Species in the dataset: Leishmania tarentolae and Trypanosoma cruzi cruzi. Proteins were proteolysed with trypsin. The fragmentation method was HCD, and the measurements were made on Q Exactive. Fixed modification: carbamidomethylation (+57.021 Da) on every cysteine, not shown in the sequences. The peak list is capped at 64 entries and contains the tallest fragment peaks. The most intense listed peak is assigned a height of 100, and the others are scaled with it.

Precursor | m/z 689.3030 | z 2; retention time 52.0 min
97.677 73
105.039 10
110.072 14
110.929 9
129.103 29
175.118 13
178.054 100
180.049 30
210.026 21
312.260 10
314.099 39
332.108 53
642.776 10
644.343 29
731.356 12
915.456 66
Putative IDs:
1. ESDMPSSPAETAR: good
Elemental formula: C54H88N16O24S; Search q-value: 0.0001; Order not shown by the fragments: E1-D3, P5-S6, P8-A12
Annotated peaks:
ion	m/z
y1	175.118
b3-H2O	314.099
b3	332.108
y6	644.343
y7	731.356
y9	915.456